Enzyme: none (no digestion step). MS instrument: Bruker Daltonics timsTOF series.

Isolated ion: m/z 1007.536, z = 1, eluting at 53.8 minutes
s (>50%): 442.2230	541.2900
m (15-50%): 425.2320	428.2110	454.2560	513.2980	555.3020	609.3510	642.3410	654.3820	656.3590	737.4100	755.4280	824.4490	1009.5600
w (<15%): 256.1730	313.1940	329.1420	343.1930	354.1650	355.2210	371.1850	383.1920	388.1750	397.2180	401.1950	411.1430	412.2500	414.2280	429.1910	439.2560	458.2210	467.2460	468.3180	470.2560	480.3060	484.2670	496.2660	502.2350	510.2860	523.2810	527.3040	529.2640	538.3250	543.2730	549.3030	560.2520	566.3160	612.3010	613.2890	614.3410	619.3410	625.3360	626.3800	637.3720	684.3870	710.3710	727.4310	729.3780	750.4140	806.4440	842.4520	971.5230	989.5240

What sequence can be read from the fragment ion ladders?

The 1+ precursor at m/z 1007.536 corresponds to a neutral mass of 1006.529 Da.

y series, read from the C-terminus, beginning at water plus a proton (19.018):
y ion 354.1650: +335.1472 = a gap, left open
y ion 467.2460: +113.0810 = L/I
y ion 566.3160: +99.0700 = V
y ion 637.3720: +71.0560 = A
Remaining mass between the last y ion and MH+: 370.16 = a gap, left open

We read the b series from the N-terminus, starting from a proton (1.007):
b ion 371.1850: +370.1777 = a gap, left open
b ion 442.2230: +71.0380 = A
b ion 541.2900: +99.0670 = V
b ion 654.3820: +113.0920 = L/I
b ion 755.4280: +101.0460 = T
b ion 842.4520: +87.0240 = S
Beyond the last b ion, up to the whole peptide (MH+, less water): 147.07 = F

That gives [370.1777 Da]AVLTSF; these steps do not settle the rest. I and L are not distinguished.

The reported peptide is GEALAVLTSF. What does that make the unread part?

370.1777 = GEAL (calculated 370.185)
Its calculated mass is 1006.534 Da, and the precursor gives 1006.529.

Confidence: 99%
Labelled peaks:
541.29  b6
442.22  b5
513.30  a6
654.38  b7
755.43  b8
737.41  b8-H2O
824.45  b9-H2O
626.38  a7
414.23  a5
566.32  y5
371.19  b4
523.28  b6-H2O
842.45  b9
619.34  y6-H2O
727.43  a8
343.19  a4
989.52  parent-H2O
750.41  y7
354.17  y3
637.37  y6
467.25  y4